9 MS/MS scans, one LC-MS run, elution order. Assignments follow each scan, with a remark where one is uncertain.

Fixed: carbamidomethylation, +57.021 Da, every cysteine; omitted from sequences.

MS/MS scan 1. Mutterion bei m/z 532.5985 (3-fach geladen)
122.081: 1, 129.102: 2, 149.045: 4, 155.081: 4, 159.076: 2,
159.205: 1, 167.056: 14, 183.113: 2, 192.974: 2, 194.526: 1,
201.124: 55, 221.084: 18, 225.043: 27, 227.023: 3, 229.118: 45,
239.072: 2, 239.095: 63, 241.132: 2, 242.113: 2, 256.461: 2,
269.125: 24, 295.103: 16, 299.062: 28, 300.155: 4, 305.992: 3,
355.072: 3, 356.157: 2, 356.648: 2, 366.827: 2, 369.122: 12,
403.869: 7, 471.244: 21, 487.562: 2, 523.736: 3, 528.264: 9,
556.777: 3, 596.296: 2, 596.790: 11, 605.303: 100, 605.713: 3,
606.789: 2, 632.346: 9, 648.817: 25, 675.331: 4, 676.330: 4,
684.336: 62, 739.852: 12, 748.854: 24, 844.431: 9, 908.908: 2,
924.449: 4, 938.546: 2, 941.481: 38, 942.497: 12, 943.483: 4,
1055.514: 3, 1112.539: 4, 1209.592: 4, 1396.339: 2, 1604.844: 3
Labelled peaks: y1-H2O 129.102, PG internal 155.081, AS internal 159.076, a2 201.124, b2 229.118, SPG internal 242.113, PGN internal 269.125, b3 300.155, SPGN internal 356.157, y8 2+ 471.244, y9 2+ 528.264, y10 2+ 556.777, y11-H2O 2+ 596.296, y11-NH3 2+ 596.790, y11 2+ 605.303, y5 632.346, y12 2+ 648.817, y13-H2O 2+ 675.331, y13 2+ 684.336, y14-H2O 2+ 739.852, y14 2+ 748.854, y7 844.431, y8-NH3 924.449, y8 941.481, y9 1055.514, y10 1112.539, y11 1209.592
Putative IDs:
* VEASPGNPPDRQNSK 99%
Order taken from the database: P9-D10, R11-K15

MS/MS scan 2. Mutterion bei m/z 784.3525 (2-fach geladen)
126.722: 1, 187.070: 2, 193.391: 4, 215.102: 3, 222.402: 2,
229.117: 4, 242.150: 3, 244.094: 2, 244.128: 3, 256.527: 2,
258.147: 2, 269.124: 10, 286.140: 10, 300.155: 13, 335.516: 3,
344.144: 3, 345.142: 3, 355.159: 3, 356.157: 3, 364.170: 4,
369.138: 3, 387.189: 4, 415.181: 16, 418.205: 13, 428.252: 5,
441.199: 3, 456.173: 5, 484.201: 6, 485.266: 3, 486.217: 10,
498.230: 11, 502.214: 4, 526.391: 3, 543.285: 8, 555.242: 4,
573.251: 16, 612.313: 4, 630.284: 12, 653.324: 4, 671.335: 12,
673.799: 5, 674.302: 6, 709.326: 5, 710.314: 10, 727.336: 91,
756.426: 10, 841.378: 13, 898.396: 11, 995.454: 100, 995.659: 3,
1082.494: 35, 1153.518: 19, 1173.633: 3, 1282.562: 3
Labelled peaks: b2 187.070, DV internal 215.102, VE internal 229.117, y2-H2O 244.094, a3 258.147, PGN internal 269.124, b3 286.140, VEA internal 300.155, DVE internal 344.144, SPGN internal 356.157, a4 387.189, b4 415.181, y3 418.205, b5 486.217, y9 2+ 498.230, b6-H2O 555.242, b6 573.251, y5 630.284, y6-NH3 710.314, b9 841.378, y8 898.396, y9 995.454, y10 1082.494, y11 1153.518, y12 1282.562
Putative IDs:
* ADVEASPGNPPDRQN(deam) 75%
* ADVEASPGNPPDRQ(deam)N 20%
These differ only in where the modification sits.

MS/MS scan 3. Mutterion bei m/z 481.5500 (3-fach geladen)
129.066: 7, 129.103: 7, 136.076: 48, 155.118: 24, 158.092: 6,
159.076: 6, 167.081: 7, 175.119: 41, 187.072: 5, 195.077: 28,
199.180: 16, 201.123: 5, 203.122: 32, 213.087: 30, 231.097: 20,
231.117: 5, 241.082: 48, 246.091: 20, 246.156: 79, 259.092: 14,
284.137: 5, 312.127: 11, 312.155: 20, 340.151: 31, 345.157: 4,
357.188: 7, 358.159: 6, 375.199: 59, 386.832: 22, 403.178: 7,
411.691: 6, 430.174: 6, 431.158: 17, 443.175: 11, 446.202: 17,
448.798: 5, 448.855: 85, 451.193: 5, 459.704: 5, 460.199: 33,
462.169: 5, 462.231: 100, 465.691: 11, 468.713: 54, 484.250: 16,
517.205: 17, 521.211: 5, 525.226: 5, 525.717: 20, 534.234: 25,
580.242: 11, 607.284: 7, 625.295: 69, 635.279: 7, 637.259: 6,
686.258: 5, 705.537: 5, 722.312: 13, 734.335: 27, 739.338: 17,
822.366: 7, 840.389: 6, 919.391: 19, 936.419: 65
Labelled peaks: immonium Y 136.076, y1-NH3 158.092, y1 175.119, VM-CO internal 203.122, a2 231.097, VM internal 231.117, b2-H2O 241.082, MN internal 246.091, y2 246.156, b2 259.092, b3-H2O 340.151, VMN internal 345.157, y3-H2O 357.188, b3 358.159, y3 375.199, y7-H2O 2+ 411.691, y4 462.231, y8-H2O 2+ 468.713, y9-H2O 2+ 534.234, y5-H2O 607.284, y5 625.295, y6-NH3 722.312, y6 739.338, y7 840.389, y8-H2O 936.419
Putative IDs:
* EEVMNTNYSEAR 90%
Order taken from the database: M4-N5

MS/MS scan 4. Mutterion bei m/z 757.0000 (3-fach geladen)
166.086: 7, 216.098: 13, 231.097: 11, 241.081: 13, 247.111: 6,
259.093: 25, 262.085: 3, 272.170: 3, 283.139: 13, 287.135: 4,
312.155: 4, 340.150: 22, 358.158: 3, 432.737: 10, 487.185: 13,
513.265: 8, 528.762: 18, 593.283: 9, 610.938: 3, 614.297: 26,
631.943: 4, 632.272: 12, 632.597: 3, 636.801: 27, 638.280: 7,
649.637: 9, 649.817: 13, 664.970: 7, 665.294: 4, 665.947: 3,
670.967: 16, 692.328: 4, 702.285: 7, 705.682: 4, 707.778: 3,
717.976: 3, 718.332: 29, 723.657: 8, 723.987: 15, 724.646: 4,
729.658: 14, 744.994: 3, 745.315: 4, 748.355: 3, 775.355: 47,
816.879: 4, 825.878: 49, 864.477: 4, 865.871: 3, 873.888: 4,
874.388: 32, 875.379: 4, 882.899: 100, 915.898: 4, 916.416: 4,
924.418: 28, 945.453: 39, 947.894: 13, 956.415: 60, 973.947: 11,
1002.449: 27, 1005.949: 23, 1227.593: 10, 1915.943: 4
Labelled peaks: NT internal 216.098, a2 231.097, b2-H2O 241.081, VM(ox) internal 247.111, b2 259.093, M(ox)N internal 262.085, y2 272.170, b3-H2O 340.150, b3 358.158, b4-H2O 487.185, y9 2+ 528.762, y10 2+ 593.283, y11 2+ 636.801, y17 3+ 670.967, y12 2+ 718.332, y13 2+ 775.355, y14-H2O 2+ 816.879, y14 2+ 825.878, y15-H2O 2+ 873.888, y15-NH3 2+ 874.388, y15 2+ 882.899, y16-CH4SO 2+ 924.418, y16-NH3 2+ 947.894, y16 2+ 956.415, y17-CH4SO 2+ 973.947, y17 2+ 1005.949
Putative IDs:
* EEVM(ox)NTNYSEARGEEQNPR 99%
Order taken from the database: A11-N17, P18-R19

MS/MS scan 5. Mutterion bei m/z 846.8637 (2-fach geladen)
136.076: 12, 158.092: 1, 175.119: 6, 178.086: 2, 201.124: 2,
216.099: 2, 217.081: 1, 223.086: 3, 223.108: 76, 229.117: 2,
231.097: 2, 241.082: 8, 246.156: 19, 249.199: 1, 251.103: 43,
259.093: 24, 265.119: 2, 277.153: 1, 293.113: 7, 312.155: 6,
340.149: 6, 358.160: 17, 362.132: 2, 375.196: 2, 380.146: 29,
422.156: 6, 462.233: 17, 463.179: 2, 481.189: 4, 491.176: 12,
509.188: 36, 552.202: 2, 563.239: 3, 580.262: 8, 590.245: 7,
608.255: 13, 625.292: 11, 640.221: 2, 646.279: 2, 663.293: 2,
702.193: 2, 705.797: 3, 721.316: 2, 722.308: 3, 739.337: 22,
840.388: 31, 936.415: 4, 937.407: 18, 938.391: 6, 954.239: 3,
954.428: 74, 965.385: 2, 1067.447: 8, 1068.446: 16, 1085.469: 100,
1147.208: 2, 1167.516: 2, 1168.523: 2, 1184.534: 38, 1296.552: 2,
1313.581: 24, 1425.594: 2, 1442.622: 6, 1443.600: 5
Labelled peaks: immonium Y 136.076, y1-NH3 158.092, y1 175.119, EV-CO internal 201.124, NT internal 216.099, SE internal 217.081, a2 223.108, EV internal 229.117, EE-CO internal 231.097, EE-H2O internal 241.082, y2 246.156, b2 251.103, EE internal 259.093, YE-CO internal 265.119, YE internal 293.113, EEV-H2O internal 340.149, EEV internal 358.160, b3-H2O 362.132, y3 375.196, b3 380.146, YEE internal 422.156, y4 462.233, b4-H2O 491.176, b4 509.188, a5 580.262, b5-H2O 590.245, b5 608.255, y5 625.292, y6-NH3 722.308, y6 739.337, y7 840.388, y8-H2O 936.415, y8-NH3 937.407, y8 954.428, y9 1085.469, y10-NH3 1167.516, y10-NH3 isotope 1168.523, y10 1184.534, y11-NH3 1296.552, y11 1313.581, y12-NH3 1425.594, y12 1442.622
Putative IDs:
* SYEEVMNTNYSEAR 99%
Order taken from the database: S1-Y2

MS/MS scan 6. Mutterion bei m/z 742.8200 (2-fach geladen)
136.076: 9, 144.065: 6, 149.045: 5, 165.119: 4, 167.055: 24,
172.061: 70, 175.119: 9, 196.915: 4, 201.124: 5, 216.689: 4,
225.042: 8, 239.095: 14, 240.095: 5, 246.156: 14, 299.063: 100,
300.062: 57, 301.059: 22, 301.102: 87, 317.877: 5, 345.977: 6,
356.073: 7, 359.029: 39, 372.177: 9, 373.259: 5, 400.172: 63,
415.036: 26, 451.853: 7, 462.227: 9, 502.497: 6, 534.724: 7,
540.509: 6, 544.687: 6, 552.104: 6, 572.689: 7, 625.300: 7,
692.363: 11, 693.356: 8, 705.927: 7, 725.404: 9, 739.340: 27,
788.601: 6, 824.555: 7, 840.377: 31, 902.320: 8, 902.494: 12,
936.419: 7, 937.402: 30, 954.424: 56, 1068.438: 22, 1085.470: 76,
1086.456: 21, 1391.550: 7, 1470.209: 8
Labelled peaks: immonium Y 136.076, a1 144.065, b1 172.061, y1 175.119, y2 246.156, b2 301.102, a3 372.177, b3 400.172, y4 462.227, y9-NH3 2+ 534.724, y5 625.300, y6 739.340, y7 840.377, y8-H2O 936.419, y8-NH3 937.402, y8 954.424, y9-NH3 1068.438, y9 1085.470
Putative IDs:
* (ac)-EEVMNTNYSEAR 99%
Order taken from the database: S9-E10

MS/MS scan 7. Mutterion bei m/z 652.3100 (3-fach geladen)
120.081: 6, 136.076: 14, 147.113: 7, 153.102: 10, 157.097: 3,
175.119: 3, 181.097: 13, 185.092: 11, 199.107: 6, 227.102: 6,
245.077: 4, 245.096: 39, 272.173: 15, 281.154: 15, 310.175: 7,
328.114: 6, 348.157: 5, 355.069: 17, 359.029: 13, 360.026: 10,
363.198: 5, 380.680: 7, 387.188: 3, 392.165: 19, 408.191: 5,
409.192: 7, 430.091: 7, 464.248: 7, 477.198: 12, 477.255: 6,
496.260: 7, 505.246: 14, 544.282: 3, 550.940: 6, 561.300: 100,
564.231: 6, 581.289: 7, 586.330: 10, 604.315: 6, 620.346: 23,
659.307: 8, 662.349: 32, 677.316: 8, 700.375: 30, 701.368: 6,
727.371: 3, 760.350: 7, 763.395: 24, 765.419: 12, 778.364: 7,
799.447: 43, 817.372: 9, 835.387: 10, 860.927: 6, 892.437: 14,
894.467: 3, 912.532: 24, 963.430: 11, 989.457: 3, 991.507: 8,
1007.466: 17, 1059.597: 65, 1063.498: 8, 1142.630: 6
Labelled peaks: immonium Y 136.076, a2 157.097, y1 175.119, TP-H2O internal 181.097, b2 185.092, TP internal 199.107, DE internal 245.077, y5 2+ 281.154, b3 348.157, y3 363.198, TGLD internal 387.188, y4 464.248, b4 477.198, y5 561.300, b5 564.231, b6-H2O 659.307, y6 662.349, b6 677.316, b7-H2O 760.350, y7 763.395, b7 778.364, b8-H2O 817.372, b8 835.387, y8 892.437, y9-H2O 989.457, y9 1007.466, b10 1063.498
Putative IDs:
* PSYESLTGLDETTPTSTR 90%
Order taken from the database: P1-S2, S16-T17

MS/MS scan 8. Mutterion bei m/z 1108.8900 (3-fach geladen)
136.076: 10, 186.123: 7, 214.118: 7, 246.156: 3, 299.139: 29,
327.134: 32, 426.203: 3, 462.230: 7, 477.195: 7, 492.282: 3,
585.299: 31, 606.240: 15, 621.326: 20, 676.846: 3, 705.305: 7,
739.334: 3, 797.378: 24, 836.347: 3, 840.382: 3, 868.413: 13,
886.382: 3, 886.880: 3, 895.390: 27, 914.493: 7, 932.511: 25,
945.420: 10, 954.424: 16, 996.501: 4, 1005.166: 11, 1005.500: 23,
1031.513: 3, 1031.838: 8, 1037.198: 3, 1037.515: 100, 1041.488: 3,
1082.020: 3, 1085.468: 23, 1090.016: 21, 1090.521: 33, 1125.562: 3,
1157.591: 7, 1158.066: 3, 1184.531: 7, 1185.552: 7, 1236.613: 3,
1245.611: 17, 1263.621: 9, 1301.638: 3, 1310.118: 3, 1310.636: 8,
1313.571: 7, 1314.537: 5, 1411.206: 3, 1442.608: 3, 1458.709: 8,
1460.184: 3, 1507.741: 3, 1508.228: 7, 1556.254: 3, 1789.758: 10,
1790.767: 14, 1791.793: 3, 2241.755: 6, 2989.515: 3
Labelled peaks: immonium Y 136.076, a2 186.123, b2 214.118, y8-NH3 2+ 426.203, PPPSI internal 492.282, y5 585.299, PPPSIE internal 621.326, y12 2+ 676.846, y7 797.378, y8 868.413, y9 996.501, y27 3+ 1005.166, y27 3+ isotope 1005.500, y28 3+ 1037.515, y18 2+ 1041.488, y19 2+ 1090.016, y19 2+ isotope 1090.521, y10 1125.562, y22-H2O 2+ 1236.613, y22 2+ 1245.611, y23 2+ 1310.118, y26 2+ 1458.709
Putative IDs:
* NVPPPSIEPLTPPPQYDEVQEKAPDTRPPD via the M+1 peak 90%
Order taken from the database: N1-V2, P5-I7, P9-T11, P13-E18, V19-Q20, P24-D25, T26-D30

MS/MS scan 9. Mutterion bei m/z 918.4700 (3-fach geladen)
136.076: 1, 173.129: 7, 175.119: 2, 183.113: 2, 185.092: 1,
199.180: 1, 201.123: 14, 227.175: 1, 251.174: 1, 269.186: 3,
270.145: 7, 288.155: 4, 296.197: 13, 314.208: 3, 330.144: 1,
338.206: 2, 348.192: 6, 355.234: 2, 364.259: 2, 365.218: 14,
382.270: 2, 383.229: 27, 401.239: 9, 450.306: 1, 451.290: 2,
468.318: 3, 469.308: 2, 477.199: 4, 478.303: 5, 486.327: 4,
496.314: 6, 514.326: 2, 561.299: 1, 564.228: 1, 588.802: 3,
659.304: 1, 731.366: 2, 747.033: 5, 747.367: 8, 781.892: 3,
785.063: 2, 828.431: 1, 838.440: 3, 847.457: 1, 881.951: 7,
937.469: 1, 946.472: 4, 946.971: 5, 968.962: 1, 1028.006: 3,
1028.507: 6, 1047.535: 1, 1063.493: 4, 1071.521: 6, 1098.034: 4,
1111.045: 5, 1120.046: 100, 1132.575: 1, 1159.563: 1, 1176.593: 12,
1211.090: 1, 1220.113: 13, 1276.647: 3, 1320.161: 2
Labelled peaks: immonium Y 136.076, a2 173.129, b2-H2O 183.113, b2 201.123, SIS-H2O internal 270.145, SIS internal 288.155, b3-H2O 296.197, b3 314.208, b4-H2O 383.229, b4 401.239, PSYE internal 477.199, a5 486.327, b5-H2O 496.314, b5 514.326, y5 561.299, PSYES internal 564.228, y7-H2O 731.366, y8-H2O 828.431, y18 2+ 946.971, y20-NH3 2+ 1063.493, y11-H2O 1159.563
Putative IDs:
* LSISLPSYESLTGLDETTPTSTRADV 90%
Order taken from the database: L1-S2, P6-Y8, E9-S21, T22-V26

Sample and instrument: Biological source: Homo sapiens. Fragmented by HCD.